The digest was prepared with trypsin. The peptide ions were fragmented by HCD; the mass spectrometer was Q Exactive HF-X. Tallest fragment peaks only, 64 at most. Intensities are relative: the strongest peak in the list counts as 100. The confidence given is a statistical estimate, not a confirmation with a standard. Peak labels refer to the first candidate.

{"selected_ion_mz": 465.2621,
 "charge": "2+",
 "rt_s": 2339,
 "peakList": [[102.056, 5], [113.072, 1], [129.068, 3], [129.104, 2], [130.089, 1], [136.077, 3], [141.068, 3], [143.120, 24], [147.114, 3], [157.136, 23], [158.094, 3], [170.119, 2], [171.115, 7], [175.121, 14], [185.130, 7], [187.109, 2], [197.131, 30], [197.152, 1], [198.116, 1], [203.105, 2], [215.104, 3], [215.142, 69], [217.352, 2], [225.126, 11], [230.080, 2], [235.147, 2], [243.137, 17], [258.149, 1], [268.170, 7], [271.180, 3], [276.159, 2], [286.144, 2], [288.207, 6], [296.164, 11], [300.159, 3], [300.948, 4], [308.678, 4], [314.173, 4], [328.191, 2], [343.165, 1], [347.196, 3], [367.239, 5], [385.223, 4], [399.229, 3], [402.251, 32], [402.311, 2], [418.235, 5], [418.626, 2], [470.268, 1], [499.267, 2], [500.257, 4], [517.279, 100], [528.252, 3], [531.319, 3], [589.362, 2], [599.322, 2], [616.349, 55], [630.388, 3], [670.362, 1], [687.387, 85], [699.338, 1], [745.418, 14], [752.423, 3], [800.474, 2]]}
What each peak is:
ion	m/z
y1	175.121
y2	288.207
y3	402.251
y4	517.279
y5	616.349
y5^2	308.678
y6	687.387
y7	800.474
b2	243.137
b3	314.173
y1-NH3	158.094
y2-NH3	271.180
y3-NH3	385.223
y4-H2O	499.267
y4-NH3	500.257
y5-NH3	599.322
y6-NH3	670.362
b2-H2O	225.126
b3-H2O	296.164
a1	102.056
a2	215.142
int(AV-CO)	143.120
int(AV)	171.115
int(VD-CO)	187.109
int(VD)	215.104
int(DN)	230.080
int(AVD)	286.144
int(DNI)	343.165
Peptide call: ELAVDNIR [0.99]
Mods: none | Formula: C39H68N12O14 | Theoretical neutral mass: 928.4978 Da | Organism: Leuconostoc gelidum | Neutral mass: 928.510 Da
Probable second peptide in the scan: AIDVIAAEK, charge 2, m/z 465.28; its peaks: y1 147.114, b2 185.130, y2 276.159, b3 300.159, y3 347.196, b4 399.229, y4 418.235, y5 531.319, y6 630.388, y7 745.418